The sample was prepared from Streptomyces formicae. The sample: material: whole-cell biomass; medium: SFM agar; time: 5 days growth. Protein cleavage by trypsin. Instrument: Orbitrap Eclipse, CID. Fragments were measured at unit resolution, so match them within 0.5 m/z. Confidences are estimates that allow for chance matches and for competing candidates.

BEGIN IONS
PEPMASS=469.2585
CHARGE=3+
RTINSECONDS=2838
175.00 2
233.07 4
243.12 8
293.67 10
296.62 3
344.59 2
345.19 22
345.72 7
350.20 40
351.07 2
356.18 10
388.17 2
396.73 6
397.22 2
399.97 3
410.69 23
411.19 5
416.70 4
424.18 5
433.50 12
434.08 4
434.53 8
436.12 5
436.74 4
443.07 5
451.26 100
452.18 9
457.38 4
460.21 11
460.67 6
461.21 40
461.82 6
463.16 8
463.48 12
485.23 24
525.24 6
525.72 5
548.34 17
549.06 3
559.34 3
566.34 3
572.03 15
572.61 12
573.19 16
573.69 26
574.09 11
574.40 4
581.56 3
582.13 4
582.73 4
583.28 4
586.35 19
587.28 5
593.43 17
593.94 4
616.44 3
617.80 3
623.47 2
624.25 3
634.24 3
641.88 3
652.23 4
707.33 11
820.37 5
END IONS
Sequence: (tmtpro)-TGEDITPNVR
Assignment confidence: high
Runners-up: none
Modifications: a TMTpro tag on the N-terminus
Elemental formula: C53[13C]7H101N15[15N]2O21
Calculated mass: 1404.7533 Da
Intensity explained: 29%
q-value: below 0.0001
Protein match: DNA ligase (ligA, A0A291QFV7)
Residues the ladder does not order: T1-D4, N8-V9
Fragment annotation:
461.21,b6++
350.20,y6++
485.23,y4
410.69,b5++
586.35,y5
707.33,b4
293.67,y5++
820.37,b5
587.28,y5 M+1
388.17,y3
175.00,y1